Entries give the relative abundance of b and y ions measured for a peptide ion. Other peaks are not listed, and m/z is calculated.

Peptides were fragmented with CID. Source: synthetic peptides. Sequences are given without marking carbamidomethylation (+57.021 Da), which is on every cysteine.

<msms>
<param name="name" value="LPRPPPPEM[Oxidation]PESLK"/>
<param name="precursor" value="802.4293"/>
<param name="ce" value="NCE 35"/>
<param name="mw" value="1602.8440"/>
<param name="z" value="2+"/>
<m_z>347.229 367.245 573.324 672.834 697.361 720.360 729.376 745.887 884.499 1031.534 1237.613 1257.630 1457.746</m_z>
<RelativeIntensity>25 62 62 38 100 62 38 38 75 62 100 25 12</RelativeIntensity>
<ion>"y3" "b3" "y5" "b12++" "y12++" "y6" "b13++" "y13++" "b8" "b9" "y11" "b11" "b13"</ion>
</msms>

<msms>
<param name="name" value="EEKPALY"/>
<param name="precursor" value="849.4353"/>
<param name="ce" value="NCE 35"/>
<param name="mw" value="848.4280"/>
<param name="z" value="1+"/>
<m_z>295.165 387.187 463.255 484.240 555.277 591.350 668.361 720.393</m_z>
<RelativeIntensity>9 4 100 1 9 32 73 23</RelativeIntensity>
<ion>"y2" "b3" "y4" "b4" "b5" "y5" "b6" "y6"</ion>
</msms>

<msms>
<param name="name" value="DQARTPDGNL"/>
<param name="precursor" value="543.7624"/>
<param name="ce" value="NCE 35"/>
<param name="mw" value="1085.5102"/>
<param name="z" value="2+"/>
<m_z>244.093 246.145 286.643 303.166 315.130 335.169 386.701 392.683 418.193 421.194 422.220 471.231 478.215 486.249 515.246 572.279 616.294 669.331 772.395 784.358 841.380 843.432 955.423</m_z>
<RelativeIntensity>24 4 2 3 7 5 1 2 2 6 4 29 100 13 42 41 25 2 19 12 10 48 13</RelativeIntensity>
<ion>"b2" "y2" "b5++" "y3" "b3" "b6++" "y7++" "b7++" "y4" "b8++" "y8++" "b4" "b9++" "y9++" "y5" "b5" "y6" "b6" "y7" "b7" "b8" "y8" "b9"</ion>
</msms>

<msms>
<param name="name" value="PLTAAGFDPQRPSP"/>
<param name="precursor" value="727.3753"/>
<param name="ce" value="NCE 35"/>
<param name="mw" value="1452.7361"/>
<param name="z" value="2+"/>
<m_z>300.155 312.192 383.229 454.266 456.257 511.287 577.801 584.315 622.307 626.328 658.356 669.844 678.849 681.368 773.383 796.395 870.436 943.463 998.494 1000.485 1071.522 1142.559 1154.595 1243.607 1338.680</m_z>
<RelativeIntensity>7 3 4 9 3 4 5 100 3 13 6 19 6 45 27 15 84 9 2 27 10 3 26 5 1</RelativeIntensity>
<ion>"y3" "b3" "b4" "b5" "y4" "b6" "b11++" "y5" "y12++" "b12++" "b7" "b13++" "y13++" "y6" "b8" "y7" "b9" "y8" "b10" "y9" "y10" "y11" "b11" "y12" "b13"</ion>
</msms>

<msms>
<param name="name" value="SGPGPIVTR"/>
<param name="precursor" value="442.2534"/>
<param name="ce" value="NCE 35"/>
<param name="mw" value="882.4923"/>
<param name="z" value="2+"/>
<m_z>276.167 293.190 299.135 370.227 375.235 398.737 509.272 585.372 608.340 642.393 739.446</m_z>
<RelativeIntensity>3 1 8 100 2 4 1 16 2 4 2</RelativeIntensity>
<ion>"y2" "y5++" "b4" "y7++" "y3" "y8++" "b6" "y5" "b7" "y6" "y7"</ion>
</msms>

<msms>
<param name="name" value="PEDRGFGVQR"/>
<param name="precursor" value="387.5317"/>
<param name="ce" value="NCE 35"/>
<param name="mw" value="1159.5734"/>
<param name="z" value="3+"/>
<m_z>175.119 227.103 249.619 303.178 342.130 351.664 402.246 410.233 429.709 459.267 467.746 493.738 532.268 663.357 759.342</m_z>
<RelativeIntensity>2 3 1 5 1 3 2 12 2 9 52 1 100 1 1</RelativeIntensity>
<ion>"y1" "b2" "b4++" "y2" "b3" "b6++" "y3" "y7++" "b8++" "y4" "y8++" "b9++" "y9++" "y6" "b7"</ion>
</msms>

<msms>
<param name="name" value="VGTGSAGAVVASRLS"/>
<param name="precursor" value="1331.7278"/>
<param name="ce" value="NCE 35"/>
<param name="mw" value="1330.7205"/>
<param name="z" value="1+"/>
<m_z>533.304 632.373 700.362 731.441 799.431 802.478 859.500 870.468 930.537 1017.569 1074.590 1113.601 1175.638 1226.685</m_z>
<RelativeIntensity>3 4 5 3 3 1 8 5 8 3 10 100 8 64</RelativeIntensity>
<ion>"y5" "y6" "b9" "y7" "b10" "y8" "y9" "b11" "y10" "y11" "y12" "b13" "y13" "b14"</ion>
</msms>

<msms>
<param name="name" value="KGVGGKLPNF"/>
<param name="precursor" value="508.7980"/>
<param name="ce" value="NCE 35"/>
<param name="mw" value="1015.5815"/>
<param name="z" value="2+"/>
<m_z>166.086 186.124 200.121 264.169 280.129 285.192 338.195 342.214 366.706 369.237 377.182 399.235 416.240 426.259 444.751 490.266 527.330 618.361 640.414 675.382 732.404 737.467 831.472 851.510 888.494</m_z>
<RelativeIntensity>20 5 4 4 9 11 4 9 2 11 75 11 7 100 12 34 20 18 79 11 38 7 20 9 91</RelativeIntensity>
<ion>"y1" "b2" "b5++" "b6++" "y2" "b3" "y6++" "b4" "y7++" "b8++" "y3" "b5" "y8++" "b9++" "y9++" "y4" "b6" "y5" "b7" "y6" "y7" "b8" "y8" "b9" "y9"</ion>
</msms>

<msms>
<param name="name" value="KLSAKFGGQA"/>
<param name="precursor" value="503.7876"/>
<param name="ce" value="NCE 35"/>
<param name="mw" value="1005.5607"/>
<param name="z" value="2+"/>
<m_z>218.114 242.186 329.218 332.156 383.198 395.235 400.255 439.740 459.264 479.225 528.350 607.320 675.419 678.357 732.440 765.389 789.462 878.473</m_z>
<RelativeIntensity>3 17 5 2 1 2 6 1 26 9 9 6 5 14 4 100 7 81</RelativeIntensity>
<ion>"y2" "b2" "b3" "y4" "y8++" "b8++" "b4" "y9++" "b9++" "y5" "b5" "y6" "b6" "y7" "b7" "y8" "b8" "y9"</ion>
</msms>

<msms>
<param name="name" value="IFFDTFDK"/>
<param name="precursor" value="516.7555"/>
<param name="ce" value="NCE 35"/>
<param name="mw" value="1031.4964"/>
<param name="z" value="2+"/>
<m_z>261.160 262.140 408.228 409.208 460.213 510.256 625.283 772.351 919.420</m_z>
<RelativeIntensity>26 6 2 2 6 3 7 100 9</RelativeIntensity>
<ion>"b2" "y2" "b3" "y3" "y7++" "y4" "y5" "y6" "y7"</ion>
</msms>

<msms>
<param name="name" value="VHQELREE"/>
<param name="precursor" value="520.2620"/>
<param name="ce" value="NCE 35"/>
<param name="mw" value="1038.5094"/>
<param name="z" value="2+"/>
<m_z>237.135 365.193 382.214 433.204 446.735 470.728 494.236 546.288 607.320 675.331 763.421 803.389</m_z>
<RelativeIntensity>64 17 3 10 10 70 8 14 5 28 3 100</RelativeIntensity>
<ion>"b2" "b3" "b6++" "y3" "b7++" "y7++" "b4" "y4" "b5" "y5" "b6" "y6"</ion>
</msms>